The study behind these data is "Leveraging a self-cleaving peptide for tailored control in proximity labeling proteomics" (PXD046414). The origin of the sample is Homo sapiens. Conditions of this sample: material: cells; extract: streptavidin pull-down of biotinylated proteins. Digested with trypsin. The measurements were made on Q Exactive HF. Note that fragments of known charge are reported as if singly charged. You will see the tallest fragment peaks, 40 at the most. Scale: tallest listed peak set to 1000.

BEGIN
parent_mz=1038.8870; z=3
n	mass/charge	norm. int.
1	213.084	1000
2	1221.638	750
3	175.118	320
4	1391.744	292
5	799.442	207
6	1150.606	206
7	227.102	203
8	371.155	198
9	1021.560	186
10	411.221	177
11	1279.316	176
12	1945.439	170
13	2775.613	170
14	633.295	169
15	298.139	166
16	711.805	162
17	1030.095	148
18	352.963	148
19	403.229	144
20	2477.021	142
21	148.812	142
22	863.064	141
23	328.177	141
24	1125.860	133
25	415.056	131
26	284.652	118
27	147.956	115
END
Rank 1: APEIIFQPSLIGEEQAGIAETLQYILDR [90%]
Modifications: none; Chemical formula: C141H224N34O45; Mass error: +3.4 ppm; Share of listed intensity explained: 44%; Bonds covered: 9 of 27; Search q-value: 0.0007; From protein: Actin-related protein 5 (ACTR5, Q9H9F9)
Assignments: 175.118 (y1), 403.229 (y3), 1021.560 (y8), 1150.606 (y9), 1221.638 (y10), 1391.744 (y12), 298.139 (b3), 411.221 (b4), 799.442 (b7), 227.102 (PE internal)